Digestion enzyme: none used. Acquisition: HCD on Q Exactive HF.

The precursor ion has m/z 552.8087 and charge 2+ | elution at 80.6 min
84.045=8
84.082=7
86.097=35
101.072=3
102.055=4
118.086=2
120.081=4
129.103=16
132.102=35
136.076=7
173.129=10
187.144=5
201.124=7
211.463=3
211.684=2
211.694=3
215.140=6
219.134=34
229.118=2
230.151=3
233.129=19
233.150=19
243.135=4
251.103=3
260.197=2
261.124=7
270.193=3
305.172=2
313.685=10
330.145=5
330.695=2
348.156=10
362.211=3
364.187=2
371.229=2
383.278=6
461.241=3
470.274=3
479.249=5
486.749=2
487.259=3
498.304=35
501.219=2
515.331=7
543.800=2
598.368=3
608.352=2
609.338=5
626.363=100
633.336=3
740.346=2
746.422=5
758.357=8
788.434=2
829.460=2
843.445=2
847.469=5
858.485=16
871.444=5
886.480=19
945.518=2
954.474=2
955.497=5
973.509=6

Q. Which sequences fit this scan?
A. {"RILDQPYSL": "99%"}

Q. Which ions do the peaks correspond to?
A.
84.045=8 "Imm-Q-NH3"
84.082=7 "?"
86.097=35 "Imm-L/I"
101.072=3 "Imm-Q"
102.055=4 "?"
118.086=2 "?"
120.081=4 "?"
129.103=16 "?"
132.102=35 "y1"
136.076=7 "Imm-Y"
173.129=10 "?"
187.144=5 "?"
201.124=7 "y2-H2O"
211.463=3 "?"
211.684=2 "?"
211.694=3 "?"
215.140=6 "?"
219.134=34 "y2"
229.118=2 "internal LD"
230.151=3 "?"
233.129=19 "internal PY-CO"
233.150=19 "?"
243.135=4 "?"
251.103=3 "internal YS"
260.197=2 "?"
261.124=7 "internal PY"
270.193=3 "b2"
305.172=2 "b5-NH3(2+)"
313.685=10 "b5(2+)"
330.145=5 "internal PYS-H2O"
330.695=2 "?"
348.156=10 "internal PYS"
362.211=3 "b6(2+)"
364.187=2 "y3-H2O"
371.229=2 "?"
383.278=6 "b3"
461.241=3 "y4-H2O"
470.274=3 "?"
479.249=5 "y4"
486.749=2 "?"
487.259=3 "b8(2+)"
498.304=35 "b4"
501.219=2 "?"
515.331=7 "?"
543.800=2 "precursor-H2O(2+)"
598.368=3 "a5"
608.352=2 "b5-H2O"
609.338=5 "b5-NH3"
626.363=100 "b5"
633.336=3 "?"
740.346=2 "?"
746.422=5 "?"
758.357=8 "?"
788.434=2 "?"
829.460=2 "?"
843.445=2 "?"
847.469=5 "?"
858.485=16 "a7"
871.444=5 "?"
886.480=19 "b7"
945.518=2 "a8"
954.474=2 "?"
955.497=5 "b8-H2O"
973.509=6 "b8"

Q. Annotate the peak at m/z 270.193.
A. m/z 270.193 is assigned as b2, that is, the first 2 residues (RI), charge 1+.